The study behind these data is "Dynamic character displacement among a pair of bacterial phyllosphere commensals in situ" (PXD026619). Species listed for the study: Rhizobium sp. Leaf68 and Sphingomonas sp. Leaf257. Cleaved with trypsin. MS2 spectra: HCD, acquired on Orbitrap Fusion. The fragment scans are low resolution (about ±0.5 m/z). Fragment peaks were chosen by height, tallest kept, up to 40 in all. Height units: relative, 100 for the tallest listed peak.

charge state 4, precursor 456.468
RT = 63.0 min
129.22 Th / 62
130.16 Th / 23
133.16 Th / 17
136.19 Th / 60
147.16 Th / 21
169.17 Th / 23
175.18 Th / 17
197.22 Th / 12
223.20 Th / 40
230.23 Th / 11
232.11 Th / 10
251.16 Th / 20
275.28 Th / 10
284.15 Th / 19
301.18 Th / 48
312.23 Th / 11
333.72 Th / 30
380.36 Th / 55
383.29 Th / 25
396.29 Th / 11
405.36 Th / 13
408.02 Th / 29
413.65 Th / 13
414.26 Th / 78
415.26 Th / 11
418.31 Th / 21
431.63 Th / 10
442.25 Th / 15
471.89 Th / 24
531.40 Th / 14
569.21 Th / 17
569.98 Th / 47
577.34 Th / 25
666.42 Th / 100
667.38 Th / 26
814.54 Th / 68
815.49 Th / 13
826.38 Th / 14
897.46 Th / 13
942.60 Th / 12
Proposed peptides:
- YHLYVSYAC(cam)PWAHR 99%
Molecular formula: C86H115N23O20S
Share of listed intensity explained: 45%
Cleavages seen: 10 of 13
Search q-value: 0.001
Order taken from the database: Y1-H2, V5-Y7
Peak identities:
129.22 Th / 62 = none
130.16 Th / 23 = none
133.16 Th / 17 = none
136.19 Th / 60 = immonium Y
147.16 Th / 21 = none
169.17 Th / 23 = none
175.18 Th / 17 = y1
197.22 Th / 12 = none
223.20 Th / 40 = none
230.23 Th / 11 = none
232.11 Th / 10 = none
251.16 Th / 20 = none
275.28 Th / 10 = none
284.15 Th / 19 = none
301.18 Th / 48 = b2
312.23 Th / 11 = y2
333.72 Th / 30 = y5++
380.36 Th / 55 = none
383.29 Th / 25 = y3
396.29 Th / 11 = b3-H2O
405.36 Th / 13 = none
408.02 Th / 29 = none
413.65 Th / 13 = none
414.26 Th / 78 = b3
415.26 Th / 11 = b3 M+1
418.31 Th / 21 = none
431.63 Th / 10 = none
442.25 Th / 15 = none
471.89 Th / 24 = none
531.40 Th / 14 = none
569.21 Th / 17 = y4
569.98 Th / 47 = none
577.34 Th / 25 = b4
666.42 Th / 100 = y5
667.38 Th / 26 = y5 M+1
814.54 Th / 68 = none
815.49 Th / 13 = none
826.38 Th / 14 = y6
897.46 Th / 13 = y7
942.60 Th / 12 = none